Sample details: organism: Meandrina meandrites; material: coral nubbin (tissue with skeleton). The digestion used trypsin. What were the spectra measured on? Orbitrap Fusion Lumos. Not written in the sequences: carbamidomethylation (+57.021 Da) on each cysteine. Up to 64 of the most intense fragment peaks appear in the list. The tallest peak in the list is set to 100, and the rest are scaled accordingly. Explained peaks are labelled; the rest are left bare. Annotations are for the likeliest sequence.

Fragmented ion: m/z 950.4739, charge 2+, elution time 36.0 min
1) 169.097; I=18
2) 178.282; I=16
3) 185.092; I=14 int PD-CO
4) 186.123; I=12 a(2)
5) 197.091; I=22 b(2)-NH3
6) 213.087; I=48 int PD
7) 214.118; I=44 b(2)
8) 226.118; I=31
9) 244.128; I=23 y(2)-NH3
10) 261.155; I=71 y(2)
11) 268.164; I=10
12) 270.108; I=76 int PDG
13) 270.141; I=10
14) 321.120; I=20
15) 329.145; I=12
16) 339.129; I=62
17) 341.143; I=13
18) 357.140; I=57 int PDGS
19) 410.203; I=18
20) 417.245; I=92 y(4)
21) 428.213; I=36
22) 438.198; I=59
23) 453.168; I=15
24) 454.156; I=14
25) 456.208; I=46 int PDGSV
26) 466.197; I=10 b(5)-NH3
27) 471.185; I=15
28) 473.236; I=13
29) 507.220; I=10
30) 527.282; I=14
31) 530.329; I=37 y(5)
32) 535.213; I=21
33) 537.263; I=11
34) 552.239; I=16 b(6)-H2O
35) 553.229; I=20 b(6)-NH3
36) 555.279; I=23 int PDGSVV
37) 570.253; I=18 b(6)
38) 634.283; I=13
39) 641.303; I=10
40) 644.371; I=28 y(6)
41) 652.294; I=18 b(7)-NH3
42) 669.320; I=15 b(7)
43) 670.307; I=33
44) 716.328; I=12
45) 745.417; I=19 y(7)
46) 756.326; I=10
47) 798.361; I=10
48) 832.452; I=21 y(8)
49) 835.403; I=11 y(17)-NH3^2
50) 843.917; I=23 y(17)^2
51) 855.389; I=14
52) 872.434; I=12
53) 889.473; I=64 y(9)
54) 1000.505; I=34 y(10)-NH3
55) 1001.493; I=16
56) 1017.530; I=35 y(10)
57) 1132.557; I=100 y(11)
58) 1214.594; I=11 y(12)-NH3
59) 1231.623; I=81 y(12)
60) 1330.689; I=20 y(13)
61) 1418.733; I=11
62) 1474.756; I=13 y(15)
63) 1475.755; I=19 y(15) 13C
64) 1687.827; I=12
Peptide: VNPDGSVVDQGSTNLGVNK
Probability correct: 99%
Chemical formula: C78H130N24O31
Calculated monoisotopic mass: 1898.9334 Da
Precursor error: -0.1 ppm
Share of listed intensity explained: 67%
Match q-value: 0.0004
Order not shown by the fragments: V1-N2, P3-D4, G5-S6, G16-V17, N18-K19